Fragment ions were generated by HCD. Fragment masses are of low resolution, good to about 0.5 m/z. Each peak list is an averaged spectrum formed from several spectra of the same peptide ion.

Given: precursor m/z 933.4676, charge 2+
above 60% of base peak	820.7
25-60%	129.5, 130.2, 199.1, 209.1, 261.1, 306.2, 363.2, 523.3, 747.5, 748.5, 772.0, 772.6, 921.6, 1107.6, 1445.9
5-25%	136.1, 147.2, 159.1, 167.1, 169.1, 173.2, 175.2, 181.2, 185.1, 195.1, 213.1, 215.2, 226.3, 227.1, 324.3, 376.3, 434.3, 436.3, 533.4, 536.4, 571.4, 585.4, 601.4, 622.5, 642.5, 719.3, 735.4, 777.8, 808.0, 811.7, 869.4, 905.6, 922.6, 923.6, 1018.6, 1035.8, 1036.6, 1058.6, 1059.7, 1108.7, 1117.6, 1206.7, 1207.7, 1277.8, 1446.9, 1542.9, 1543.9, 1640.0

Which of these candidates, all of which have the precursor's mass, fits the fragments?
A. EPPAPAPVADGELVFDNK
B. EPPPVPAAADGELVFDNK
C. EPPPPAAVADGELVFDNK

C; EPPPPAAVADGELVFDNK. Matched b and y ions by option: 17 for A, 17 for B and 19 for C.

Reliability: high, 99%
Peaks accounted for: 147.2 y1 | 261.1 y2 | 376.3 y3 | 523.3 y4 | 622.5 y5 | 735.4 y6 | 921.6 y8 | 1036.6 y9 | 1107.6 y10 | 1206.7 y11 | 1277.8 y12 | 1445.9 y14 | 1542.9 y15 | 772.0 y15^2 | 1640.0 y16 | 820.7 y16^2 | 227.1 b2 | 324.3 b3 | 130.2 y1-NH3 | 1018.6 y9-H2O | 811.7 y16-H2O^2 | 209.1 b2-H2O | 306.2 b3-H2O | 571.4 b6-H2O | 642.5 b7-H2O | 199.1 a2 | 922.6 y8 13C | 1108.7 y10 13C | 1207.7 y11 13C | 1446.9 y14 13C | 1543.9 y15 13C